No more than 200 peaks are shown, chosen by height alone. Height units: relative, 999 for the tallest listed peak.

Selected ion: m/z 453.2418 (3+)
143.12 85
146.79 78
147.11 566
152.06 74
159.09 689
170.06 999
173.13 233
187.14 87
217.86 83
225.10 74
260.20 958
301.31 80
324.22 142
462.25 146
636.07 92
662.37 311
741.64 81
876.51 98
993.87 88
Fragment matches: 147.11: y1 +K | 260.20: y2 +L | 462.25: y4 +SD | 662.37: y6 +SI | 876.51: y8 +TL | 225.10: internal-SH | 159.09: imm(W)
Best match: WASHTLSISDLK
Confidence: fairly high
PTMs: none
Formula: C61H96N16O19
Monoisotopic mass: 1356.7038 Da
Precursor error: -0.1 ppm
Explained intensity: 57%
Backbone bonds with an ion: 5 of 11
Species: Caenorhabditis elegans
Neutral mass: 1356.704 Da
Stretches of unproven order: W1-H4, T5-L6, S7-I8, S9-D10

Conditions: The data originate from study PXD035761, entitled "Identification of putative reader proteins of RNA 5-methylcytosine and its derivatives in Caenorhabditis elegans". Origin (species): Caenorhabditis elegans. Sample conditions: material: whole worm lysate, RNA bait pulldown; time: gravid adult; medium: NGM plates with E. coli HB101. The protease used was trypsin. Source instrument: Q Exactive. Fragment peaks have been charge-reduced to 1+ wherever their charge could be determined.